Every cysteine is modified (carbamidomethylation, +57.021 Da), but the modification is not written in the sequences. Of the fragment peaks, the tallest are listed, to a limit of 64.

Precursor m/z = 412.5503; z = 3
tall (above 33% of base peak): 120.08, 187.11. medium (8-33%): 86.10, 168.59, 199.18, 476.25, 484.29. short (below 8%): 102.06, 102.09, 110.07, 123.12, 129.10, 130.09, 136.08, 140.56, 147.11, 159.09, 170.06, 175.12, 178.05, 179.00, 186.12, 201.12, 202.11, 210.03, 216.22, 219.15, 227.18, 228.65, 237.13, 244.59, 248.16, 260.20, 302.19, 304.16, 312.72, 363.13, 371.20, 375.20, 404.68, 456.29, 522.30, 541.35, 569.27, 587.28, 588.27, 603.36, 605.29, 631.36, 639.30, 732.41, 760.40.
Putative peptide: VRDLFETAER, 0.99
Modified residues: none
Molecular formula: C53H86N16O18
Calculated mass: 1234.6306 Da
Mass error: -1.2 ppm
Explained intensity: 39%
Measured neutral mass: 1234.629 Da
Residues the ladder does not order: V1-D3
Labelled peaks: y1+ (175.12), y2+ (304.16), y3+ (375.20), y4+ (476.25), y5+ (605.29), b3+ (371.20), b4+ (484.29), b5+ (631.36), b6+ (760.40), y5-H2O+ (587.28), a4+ (456.29), a5+ (603.36), a6+ (732.41), Imm-L/I (86.10), Imm-E (102.06), Imm-F (120.08)

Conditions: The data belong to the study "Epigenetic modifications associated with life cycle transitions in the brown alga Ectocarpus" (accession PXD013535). Species sampled: Ectocarpus siliculosus. The study surveys histone post-translational modifications in the brown alga Ectocarpus by mass spectrometry of gel-purified histones. It combines this census with ChIP-seq and RNA-seq of sporophyte and gametophyte generations to relate histone marks to generation-biased gene expression. The deposited runs are identification runs. Recorded for this sample: strain: Ec32; material: histones from isolated nuclei; extract: acid-extracted histones, SDS-PAGE gel band, protease digest. Protease for the digest: trypsin. How were the spectra acquired? On Q Exactive HF-X, using HCD.